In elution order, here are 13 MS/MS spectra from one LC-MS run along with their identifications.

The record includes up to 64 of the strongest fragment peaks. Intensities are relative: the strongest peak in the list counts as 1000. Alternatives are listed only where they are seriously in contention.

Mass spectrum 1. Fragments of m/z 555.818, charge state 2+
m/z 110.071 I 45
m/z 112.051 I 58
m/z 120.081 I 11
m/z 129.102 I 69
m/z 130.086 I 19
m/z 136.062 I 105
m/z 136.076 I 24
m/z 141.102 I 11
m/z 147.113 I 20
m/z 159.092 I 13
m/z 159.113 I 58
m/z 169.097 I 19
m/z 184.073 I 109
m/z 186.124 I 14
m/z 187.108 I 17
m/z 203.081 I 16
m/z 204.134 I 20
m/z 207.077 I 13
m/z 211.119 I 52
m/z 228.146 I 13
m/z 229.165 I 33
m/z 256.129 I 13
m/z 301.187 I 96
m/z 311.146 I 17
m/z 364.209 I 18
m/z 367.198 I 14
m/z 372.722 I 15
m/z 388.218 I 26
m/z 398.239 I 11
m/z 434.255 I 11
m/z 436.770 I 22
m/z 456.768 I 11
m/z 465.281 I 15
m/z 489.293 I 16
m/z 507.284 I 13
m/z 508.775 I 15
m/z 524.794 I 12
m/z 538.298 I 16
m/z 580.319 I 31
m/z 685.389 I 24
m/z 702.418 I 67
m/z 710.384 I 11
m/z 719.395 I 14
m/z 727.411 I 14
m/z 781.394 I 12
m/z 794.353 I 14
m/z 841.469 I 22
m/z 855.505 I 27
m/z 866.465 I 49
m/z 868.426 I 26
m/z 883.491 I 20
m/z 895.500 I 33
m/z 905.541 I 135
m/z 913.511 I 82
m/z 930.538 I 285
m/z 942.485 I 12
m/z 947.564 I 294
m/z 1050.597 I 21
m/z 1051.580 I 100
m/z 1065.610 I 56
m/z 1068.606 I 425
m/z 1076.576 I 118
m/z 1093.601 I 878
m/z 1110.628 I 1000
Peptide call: ARFRGRKGY, good
Annotated peaks: Imm-F = 120.081, Imm-Y = 136.076, b2-NH3 = 211.119, b2 = 228.146, b6-NH3++ = 364.209, y3 = 367.198, b6++ = 372.722, b7++ = 436.770, b8-NH3++ = 456.768, b8++ = 465.281, y5 = 580.319, y6-NH3 = 719.395, b6-NH3 = 727.411, b7-NH3 = 855.505, y7-NH3 = 866.465, y7 = 883.491, precursor = 1110.628

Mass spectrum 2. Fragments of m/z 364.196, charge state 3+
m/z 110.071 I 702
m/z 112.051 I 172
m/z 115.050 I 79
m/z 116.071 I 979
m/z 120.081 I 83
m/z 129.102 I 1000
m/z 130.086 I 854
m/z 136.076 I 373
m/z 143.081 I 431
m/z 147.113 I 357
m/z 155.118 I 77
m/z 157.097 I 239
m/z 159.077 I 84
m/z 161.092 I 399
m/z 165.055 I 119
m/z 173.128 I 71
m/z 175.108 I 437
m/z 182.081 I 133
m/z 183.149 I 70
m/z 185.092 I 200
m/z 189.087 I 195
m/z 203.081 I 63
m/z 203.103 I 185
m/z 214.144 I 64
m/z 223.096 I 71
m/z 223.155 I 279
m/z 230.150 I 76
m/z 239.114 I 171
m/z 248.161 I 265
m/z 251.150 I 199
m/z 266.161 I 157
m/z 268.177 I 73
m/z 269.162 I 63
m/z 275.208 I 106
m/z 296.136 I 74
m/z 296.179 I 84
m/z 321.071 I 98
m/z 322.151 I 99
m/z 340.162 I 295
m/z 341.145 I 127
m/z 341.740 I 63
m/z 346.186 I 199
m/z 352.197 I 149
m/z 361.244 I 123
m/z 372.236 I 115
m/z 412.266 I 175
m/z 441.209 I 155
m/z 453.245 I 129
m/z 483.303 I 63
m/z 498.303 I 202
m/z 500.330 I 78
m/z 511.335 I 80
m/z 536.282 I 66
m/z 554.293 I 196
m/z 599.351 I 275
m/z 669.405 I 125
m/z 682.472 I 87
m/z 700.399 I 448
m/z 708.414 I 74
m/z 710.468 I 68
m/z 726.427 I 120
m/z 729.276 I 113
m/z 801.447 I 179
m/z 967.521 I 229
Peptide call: STTTTTHITK, firm
Annotated peaks: Imm-H = 110.071, y2-NH3++ = 116.071, y1-H2O = 129.102, y1-NH3 = 130.086, y1 = 147.113, a2 = 161.092, b2 = 189.087, y2-H2O = 230.150, y2 = 248.161, int TTH-H2O = 322.151, int TTH = 340.162, int THI = 352.197, y3 = 361.244, int TTTH = 441.209, int TTHI = 453.245, y4 = 498.303, y5 = 599.351, y6 = 700.399, y7 = 801.447

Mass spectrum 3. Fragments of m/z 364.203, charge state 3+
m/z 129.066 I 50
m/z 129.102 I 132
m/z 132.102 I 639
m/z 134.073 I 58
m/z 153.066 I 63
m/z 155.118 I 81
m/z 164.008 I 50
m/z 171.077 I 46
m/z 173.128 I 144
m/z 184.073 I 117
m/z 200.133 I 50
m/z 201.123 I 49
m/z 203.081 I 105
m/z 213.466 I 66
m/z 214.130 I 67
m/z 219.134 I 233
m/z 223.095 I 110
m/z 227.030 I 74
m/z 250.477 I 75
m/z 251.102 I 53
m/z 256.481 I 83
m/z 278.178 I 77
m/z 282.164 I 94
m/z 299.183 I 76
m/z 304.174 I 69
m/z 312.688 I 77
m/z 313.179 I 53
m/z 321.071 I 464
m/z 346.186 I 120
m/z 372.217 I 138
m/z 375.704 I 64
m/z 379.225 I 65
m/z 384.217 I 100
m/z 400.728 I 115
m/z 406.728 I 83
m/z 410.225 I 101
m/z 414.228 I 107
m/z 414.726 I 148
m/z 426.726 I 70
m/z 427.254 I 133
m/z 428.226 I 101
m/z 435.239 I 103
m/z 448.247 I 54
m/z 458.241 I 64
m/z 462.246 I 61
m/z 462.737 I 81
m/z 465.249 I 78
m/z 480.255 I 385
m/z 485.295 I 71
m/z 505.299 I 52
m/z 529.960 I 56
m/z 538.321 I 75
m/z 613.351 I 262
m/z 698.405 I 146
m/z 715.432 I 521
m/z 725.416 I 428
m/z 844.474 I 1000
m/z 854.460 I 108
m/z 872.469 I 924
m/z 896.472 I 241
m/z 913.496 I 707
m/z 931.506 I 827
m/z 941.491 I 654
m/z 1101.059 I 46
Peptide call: RRNKSTESL, firm
Annotated peaks: y1 = 132.102, y2-H2O = 201.123, b3++ = 214.130, y2 = 219.134, b4++ = 278.178, b5-H2O++ = 312.688, b5-NH3++ = 313.179, b6++ = 372.217, b3-NH3 = 410.225, b3 = 427.254, b7-NH3++ = 428.226, b8++ = 480.255, b4-NH3 = 538.321, b6-H2O = 725.416, a7 = 844.474, b7-H2O = 854.460, b7 = 872.469, b8-H2O = 941.491

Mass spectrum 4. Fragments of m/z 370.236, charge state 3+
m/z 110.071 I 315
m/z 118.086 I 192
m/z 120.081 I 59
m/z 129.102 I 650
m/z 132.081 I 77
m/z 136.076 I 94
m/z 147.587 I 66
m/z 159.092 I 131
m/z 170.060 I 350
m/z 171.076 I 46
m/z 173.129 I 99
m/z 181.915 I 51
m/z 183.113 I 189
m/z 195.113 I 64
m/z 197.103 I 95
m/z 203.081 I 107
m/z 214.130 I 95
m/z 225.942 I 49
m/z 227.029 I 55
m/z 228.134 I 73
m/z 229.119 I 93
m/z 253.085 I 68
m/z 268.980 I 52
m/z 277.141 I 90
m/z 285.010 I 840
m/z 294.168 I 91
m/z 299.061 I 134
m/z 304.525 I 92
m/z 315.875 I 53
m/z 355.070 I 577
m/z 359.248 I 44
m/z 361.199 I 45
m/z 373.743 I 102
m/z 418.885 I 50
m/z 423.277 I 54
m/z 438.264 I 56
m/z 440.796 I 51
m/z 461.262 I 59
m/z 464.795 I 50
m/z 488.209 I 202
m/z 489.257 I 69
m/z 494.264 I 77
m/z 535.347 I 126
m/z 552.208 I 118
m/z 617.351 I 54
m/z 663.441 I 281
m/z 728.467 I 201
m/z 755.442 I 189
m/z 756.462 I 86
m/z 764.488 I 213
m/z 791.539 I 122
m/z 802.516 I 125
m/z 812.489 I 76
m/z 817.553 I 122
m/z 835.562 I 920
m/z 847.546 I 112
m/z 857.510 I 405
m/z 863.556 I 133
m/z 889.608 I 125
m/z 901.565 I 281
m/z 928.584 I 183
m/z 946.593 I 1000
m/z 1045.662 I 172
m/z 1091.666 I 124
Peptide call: HRIKKTVQV, firm
Annotated peaks: Imm-H = 110.071, y1 = 118.086, b2++ = 147.587, y2-H2O = 228.134, y2-NH3 = 229.119, b2-NH3 = 277.141, b2 = 294.168, b6-H2O++ = 373.743, b7-H2O++ = 423.277, b4 = 535.347, b5 = 663.441, b6 = 764.488, a7 = 835.562, b7 = 863.556
Probable co-eluting peptide: GRFQKIKSM(ox), charge 3, m/z 370.87; its peaks: b2 = 214.130, y2 = 253.085, b3 = 361.199, b4 = 489.257, y4 = 494.264, b5 = 617.351

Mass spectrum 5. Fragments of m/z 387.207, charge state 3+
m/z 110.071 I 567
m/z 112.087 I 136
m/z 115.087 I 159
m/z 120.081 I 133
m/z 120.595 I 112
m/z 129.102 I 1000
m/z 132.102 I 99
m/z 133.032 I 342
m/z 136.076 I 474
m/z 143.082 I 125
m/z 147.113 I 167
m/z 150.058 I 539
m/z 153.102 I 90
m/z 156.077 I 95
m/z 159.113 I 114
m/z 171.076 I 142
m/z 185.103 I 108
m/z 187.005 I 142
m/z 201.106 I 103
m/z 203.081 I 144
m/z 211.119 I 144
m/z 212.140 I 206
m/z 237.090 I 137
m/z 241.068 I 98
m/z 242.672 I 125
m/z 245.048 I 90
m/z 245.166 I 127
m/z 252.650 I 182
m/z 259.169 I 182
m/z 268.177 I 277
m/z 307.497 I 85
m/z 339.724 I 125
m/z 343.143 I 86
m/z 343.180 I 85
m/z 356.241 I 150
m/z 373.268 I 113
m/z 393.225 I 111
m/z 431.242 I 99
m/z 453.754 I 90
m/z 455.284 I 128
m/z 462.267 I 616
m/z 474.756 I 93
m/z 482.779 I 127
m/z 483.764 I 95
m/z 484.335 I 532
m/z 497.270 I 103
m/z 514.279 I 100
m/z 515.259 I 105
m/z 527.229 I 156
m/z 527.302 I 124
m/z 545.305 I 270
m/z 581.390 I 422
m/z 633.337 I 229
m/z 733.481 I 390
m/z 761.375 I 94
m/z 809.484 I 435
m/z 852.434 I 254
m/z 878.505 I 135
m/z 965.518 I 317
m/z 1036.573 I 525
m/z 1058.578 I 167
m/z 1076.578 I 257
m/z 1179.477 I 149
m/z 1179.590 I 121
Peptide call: ARKKPPMNSM, firm
Annotated peaks: Imm-R-NH3 = 112.087, y1 = 150.058, b2-NH3 = 211.119, y2 = 237.090, b4++ = 242.672, b6++ = 339.724, int PMN = 343.143, b3 = 356.241, b8-NH3++ = 453.754, b8++ = 462.267, b4 = 484.335, b9-NH3++ = 497.270, int PPMNS = 527.229, b5 = 581.390, b7 = 809.484

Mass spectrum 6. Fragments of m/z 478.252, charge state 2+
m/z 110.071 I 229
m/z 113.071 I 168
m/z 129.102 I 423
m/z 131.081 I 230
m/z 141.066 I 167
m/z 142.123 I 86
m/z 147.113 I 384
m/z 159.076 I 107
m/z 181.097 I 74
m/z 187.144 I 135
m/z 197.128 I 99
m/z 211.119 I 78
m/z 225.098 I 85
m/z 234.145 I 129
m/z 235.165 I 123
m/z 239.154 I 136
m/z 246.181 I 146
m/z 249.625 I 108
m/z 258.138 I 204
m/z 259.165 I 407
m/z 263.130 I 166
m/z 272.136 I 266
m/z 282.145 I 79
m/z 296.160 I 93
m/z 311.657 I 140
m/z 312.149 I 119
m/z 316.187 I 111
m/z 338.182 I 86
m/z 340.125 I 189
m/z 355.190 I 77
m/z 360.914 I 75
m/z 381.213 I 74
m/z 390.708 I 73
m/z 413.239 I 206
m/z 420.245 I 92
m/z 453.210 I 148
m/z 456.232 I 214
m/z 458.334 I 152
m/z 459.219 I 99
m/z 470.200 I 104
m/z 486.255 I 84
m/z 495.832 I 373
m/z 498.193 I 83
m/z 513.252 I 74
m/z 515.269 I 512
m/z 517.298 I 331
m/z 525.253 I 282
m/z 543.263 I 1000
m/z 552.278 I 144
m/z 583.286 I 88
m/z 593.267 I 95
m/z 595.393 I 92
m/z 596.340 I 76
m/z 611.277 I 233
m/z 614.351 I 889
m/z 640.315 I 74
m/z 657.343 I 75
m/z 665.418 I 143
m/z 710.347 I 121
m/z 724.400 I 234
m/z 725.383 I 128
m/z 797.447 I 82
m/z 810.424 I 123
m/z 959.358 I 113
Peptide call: ARNNSPPTV, good
Annotated peaks: b2-NH3 = 211.119, b5-H2O++ = 263.130, b5++ = 272.136, int SPP = 282.145, int PPT = 296.160, b6-H2O++ = 311.657, b6-NH3++ = 312.149, y3 = 316.187, y4 = 413.239, b4 = 456.232, a5 = 515.269, b5-H2O = 525.253, b5 = 543.263, b6 = 640.315, y7-H2O = 710.347
Probable co-eluting peptide: GTDSHLVVK, charge 2, m/z 478.26; its peaks: y1 = 147.113, b2 = 159.076, y2 = 246.181, y4 = 458.334, b5 = 498.193, y5 = 595.393, b6 = 611.277, y7 = 797.447

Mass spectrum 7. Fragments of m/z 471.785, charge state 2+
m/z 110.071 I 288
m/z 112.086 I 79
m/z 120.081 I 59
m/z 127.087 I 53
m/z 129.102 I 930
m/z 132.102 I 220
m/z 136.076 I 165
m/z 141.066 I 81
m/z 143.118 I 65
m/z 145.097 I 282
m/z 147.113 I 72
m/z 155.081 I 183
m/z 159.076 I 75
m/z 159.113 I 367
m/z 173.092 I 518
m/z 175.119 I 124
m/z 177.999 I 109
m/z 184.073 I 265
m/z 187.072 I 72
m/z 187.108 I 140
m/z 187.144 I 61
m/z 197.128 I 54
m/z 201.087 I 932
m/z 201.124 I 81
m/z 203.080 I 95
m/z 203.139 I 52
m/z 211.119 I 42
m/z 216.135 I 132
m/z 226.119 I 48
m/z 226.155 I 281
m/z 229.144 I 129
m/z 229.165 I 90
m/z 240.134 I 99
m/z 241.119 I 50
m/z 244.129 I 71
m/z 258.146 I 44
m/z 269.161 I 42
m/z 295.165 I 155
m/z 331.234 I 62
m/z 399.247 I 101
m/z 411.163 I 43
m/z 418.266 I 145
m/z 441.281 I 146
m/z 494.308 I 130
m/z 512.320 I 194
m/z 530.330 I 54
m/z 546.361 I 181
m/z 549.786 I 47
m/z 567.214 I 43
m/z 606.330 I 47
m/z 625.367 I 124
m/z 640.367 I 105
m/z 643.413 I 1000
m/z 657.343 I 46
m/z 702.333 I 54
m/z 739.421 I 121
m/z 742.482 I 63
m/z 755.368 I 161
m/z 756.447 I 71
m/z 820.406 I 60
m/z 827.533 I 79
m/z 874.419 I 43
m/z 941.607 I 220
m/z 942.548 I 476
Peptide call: AEVPKSKAL, firm
Annotated peaks: y1 = 132.102, a2 = 173.092, b2 = 201.087, y4-NH3++ = 201.124, y2 = 203.139, y3 = 331.234, y4 = 418.266, int PKSK = 441.281, int PKSKA = 512.320, y5 = 546.361, y6 = 643.413, y7 = 742.482

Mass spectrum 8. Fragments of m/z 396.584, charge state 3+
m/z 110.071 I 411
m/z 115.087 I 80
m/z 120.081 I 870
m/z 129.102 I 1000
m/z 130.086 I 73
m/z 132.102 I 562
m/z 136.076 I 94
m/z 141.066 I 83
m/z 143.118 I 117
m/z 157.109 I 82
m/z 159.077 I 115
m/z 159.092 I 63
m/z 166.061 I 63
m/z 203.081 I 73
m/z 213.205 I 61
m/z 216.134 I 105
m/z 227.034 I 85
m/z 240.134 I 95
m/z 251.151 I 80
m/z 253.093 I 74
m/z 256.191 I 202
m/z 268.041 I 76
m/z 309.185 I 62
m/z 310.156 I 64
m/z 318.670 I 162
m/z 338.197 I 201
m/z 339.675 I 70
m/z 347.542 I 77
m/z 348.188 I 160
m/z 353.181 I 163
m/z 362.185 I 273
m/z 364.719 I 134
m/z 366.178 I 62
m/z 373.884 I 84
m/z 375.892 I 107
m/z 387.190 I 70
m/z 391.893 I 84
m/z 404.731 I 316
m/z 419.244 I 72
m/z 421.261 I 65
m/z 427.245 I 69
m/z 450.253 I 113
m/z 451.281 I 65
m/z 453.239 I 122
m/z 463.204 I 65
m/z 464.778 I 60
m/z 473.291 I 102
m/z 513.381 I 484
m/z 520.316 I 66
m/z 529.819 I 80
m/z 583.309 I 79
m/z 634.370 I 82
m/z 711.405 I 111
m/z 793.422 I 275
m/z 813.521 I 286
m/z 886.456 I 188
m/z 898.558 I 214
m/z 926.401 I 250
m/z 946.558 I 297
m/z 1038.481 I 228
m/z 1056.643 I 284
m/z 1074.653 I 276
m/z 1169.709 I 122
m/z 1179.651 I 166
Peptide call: RRWTKISKL, good
Annotated peaks: y1 = 132.102, b2++ = 157.109, Imm-W = 159.092, b5++ = 364.719, b6++ = 421.261, b7++ = 464.778, b8-NH3++ = 520.316, b4-NH3 = 583.309, b5-NH3 = 711.405, b8 = 1056.643

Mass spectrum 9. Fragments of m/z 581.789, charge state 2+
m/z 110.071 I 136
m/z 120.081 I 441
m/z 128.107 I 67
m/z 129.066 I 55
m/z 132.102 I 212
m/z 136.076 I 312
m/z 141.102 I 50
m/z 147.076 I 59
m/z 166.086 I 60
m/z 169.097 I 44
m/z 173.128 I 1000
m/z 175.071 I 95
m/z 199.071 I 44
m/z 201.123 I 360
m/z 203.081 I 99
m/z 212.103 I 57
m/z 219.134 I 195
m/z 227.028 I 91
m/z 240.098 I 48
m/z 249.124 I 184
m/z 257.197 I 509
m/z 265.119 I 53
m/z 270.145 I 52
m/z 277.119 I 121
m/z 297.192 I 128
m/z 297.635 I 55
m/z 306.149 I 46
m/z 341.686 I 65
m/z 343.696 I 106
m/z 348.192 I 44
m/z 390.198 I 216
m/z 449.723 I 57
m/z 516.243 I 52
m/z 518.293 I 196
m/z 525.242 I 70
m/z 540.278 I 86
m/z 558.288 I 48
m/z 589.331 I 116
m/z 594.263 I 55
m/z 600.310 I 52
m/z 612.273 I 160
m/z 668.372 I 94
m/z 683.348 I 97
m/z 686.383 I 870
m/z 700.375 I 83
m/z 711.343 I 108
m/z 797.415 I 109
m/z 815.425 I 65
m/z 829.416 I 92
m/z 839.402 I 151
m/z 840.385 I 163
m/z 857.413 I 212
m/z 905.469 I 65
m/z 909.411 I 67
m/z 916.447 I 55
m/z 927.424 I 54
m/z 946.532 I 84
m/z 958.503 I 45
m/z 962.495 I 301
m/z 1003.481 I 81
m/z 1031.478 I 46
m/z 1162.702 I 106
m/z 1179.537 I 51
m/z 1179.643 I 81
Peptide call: QEQRSVESSL, good
Annotated peaks: y1 = 132.102, y2-H2O = 201.123, y2 = 219.134, b2-H2O = 240.098, b5-H2O++ = 306.149, b9++ = 516.243, b4-NH3 = 525.242, b5-NH3 = 612.273, b6-NH3 = 711.343, a7 = 829.416, b7-H2O = 839.402, b7-NH3 = 840.385, b7 = 857.413, y8 = 905.469, b8-NH3 = 927.424, a9 = 1003.481, b9 = 1031.478

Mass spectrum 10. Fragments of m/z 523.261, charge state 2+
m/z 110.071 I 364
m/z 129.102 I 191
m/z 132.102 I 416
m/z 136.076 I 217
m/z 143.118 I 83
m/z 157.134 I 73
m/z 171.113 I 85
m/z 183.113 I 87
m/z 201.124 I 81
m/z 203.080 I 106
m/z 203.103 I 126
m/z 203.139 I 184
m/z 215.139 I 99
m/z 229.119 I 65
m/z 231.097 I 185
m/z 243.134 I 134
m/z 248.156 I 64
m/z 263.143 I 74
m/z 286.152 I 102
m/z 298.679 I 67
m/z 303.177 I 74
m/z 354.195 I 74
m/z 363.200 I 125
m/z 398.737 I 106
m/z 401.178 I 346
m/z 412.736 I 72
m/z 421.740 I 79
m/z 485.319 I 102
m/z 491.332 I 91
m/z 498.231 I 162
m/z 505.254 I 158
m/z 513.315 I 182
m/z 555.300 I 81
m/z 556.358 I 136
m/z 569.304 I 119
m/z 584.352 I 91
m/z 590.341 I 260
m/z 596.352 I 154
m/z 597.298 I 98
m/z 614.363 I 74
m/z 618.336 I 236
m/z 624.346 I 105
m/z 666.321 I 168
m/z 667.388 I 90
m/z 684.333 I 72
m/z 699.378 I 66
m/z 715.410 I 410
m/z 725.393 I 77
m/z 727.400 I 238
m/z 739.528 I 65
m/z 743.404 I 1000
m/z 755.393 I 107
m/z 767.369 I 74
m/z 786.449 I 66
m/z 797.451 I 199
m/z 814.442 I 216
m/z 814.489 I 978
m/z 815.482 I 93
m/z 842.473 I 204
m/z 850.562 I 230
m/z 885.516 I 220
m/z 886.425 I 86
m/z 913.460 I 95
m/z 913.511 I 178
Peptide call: REDPVSTEL, good
Annotated peaks: y1 = 132.102, y2-H2O = 243.134, b2 = 286.152, b3 = 401.178, b4 = 498.231, a5 = 569.304, b5 = 597.298, b6-H2O = 666.321, b6 = 684.333, b7-H2O = 767.369

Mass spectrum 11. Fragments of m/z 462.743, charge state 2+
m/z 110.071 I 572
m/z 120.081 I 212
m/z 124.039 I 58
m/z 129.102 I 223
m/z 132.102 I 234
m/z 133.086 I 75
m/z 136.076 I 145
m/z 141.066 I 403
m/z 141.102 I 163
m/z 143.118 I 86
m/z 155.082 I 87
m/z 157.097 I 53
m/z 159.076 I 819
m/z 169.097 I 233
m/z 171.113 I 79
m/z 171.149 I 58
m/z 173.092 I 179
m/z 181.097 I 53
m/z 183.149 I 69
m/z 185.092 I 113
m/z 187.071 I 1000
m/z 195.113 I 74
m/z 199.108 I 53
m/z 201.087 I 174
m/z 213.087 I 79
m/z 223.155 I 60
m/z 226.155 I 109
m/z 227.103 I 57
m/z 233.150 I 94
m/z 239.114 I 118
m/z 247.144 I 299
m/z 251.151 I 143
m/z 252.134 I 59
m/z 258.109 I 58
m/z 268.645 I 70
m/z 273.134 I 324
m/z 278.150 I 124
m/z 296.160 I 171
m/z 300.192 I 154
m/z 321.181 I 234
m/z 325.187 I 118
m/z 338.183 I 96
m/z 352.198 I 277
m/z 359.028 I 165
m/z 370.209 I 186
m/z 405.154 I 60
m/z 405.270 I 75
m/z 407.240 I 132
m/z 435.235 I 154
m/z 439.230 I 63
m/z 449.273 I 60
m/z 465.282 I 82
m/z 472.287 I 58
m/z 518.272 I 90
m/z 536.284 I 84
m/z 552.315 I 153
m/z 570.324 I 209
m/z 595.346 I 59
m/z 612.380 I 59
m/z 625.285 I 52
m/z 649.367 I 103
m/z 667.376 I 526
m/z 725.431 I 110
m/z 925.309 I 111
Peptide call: GEAPSLHTL, firm
Annotated peaks: Imm-H = 110.071, y1 = 132.102, int AP-CO = 141.102, int PS-CO = 157.097, a2 = 159.076, int AP = 169.097, int EA-CO = 173.092, int PS = 185.092, b2 = 187.071, int EA = 201.087, int LH-CO = 223.155, y2 = 233.150, int HT = 239.114, int LH = 251.151, b3 = 258.109, y6-H2O++ = 325.187, int SLH = 338.183, y3-H2O = 352.198, y3 = 370.209, int PSLH = 435.235, int SLHT = 439.230, y4-H2O = 465.282, int PSLHT = 536.284, y5-H2O = 552.315, y5 = 570.324, y6-H2O = 649.367, y6 = 667.376

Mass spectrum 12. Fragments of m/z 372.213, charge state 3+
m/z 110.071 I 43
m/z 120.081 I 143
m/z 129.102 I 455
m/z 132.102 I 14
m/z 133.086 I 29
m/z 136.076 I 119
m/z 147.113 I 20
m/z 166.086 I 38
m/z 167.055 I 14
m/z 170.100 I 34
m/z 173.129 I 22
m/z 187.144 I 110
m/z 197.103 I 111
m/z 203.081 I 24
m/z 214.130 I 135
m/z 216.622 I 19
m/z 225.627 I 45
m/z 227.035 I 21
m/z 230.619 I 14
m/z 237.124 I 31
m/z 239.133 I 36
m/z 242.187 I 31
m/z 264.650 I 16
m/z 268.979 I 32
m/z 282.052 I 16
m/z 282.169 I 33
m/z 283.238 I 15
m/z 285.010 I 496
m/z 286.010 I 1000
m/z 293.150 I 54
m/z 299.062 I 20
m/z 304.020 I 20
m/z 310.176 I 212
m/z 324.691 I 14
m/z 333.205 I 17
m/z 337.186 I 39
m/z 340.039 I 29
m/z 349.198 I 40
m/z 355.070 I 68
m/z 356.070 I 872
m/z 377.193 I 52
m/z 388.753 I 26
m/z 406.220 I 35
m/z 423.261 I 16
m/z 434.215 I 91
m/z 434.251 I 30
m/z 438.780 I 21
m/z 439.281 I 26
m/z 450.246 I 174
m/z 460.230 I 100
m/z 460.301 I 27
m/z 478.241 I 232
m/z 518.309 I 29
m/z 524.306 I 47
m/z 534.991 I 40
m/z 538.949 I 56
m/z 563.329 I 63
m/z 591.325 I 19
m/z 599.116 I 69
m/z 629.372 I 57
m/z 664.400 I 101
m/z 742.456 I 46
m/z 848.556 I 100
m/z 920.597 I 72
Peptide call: GRYTITIKY, firm
Annotated peaks: Imm-Y = 136.076, b2-NH3 = 197.103, b2 = 214.130, b4-H2O++ = 230.619, y2-NH3 = 293.150, y2 = 310.176, a3 = 349.198, b3 = 377.193, y3 = 423.261, a4 = 450.246, b4-H2O = 460.230, b4 = 478.241, y4 = 524.306, a5 = 563.329, b5 = 591.325

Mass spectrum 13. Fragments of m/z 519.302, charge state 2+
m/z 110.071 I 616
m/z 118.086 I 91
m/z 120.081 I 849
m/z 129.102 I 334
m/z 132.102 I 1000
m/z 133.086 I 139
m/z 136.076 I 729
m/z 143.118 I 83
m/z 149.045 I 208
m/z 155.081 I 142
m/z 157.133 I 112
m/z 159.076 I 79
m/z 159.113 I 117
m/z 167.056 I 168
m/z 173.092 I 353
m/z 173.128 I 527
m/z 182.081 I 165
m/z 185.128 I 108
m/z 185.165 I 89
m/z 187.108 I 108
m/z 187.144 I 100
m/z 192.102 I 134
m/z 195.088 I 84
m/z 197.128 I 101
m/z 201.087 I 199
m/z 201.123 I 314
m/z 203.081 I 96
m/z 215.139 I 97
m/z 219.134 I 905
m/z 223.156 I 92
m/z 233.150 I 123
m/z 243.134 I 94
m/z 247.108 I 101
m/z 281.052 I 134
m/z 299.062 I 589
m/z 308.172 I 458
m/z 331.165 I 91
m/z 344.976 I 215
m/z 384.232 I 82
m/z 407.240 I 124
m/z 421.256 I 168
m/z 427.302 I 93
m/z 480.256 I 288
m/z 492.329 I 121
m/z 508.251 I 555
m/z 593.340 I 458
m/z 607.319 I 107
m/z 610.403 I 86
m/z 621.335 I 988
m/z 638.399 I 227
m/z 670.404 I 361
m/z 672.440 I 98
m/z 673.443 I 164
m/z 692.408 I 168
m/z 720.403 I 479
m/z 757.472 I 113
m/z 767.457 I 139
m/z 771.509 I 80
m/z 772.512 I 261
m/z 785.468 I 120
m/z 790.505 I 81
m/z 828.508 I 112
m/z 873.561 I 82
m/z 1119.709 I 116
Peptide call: AELGHLVVSL, firm
Annotated peaks: Imm-H = 110.071, y1 = 132.102, a2 = 173.092, b2 = 201.087, y2-H2O = 201.123, y2 = 219.134, int LGH = 308.172, int GHLV = 407.240, int LGHL = 421.256, a5 = 480.256, b5 = 508.251, a6 = 593.340, b6 = 621.335, a7 = 692.408, b7 = 720.403

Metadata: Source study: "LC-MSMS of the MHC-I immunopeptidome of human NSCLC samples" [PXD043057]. The sample comes from Homo sapiens. The peptides were analyzed without enzymatic digestion. Mass spectrometer: orbitrap.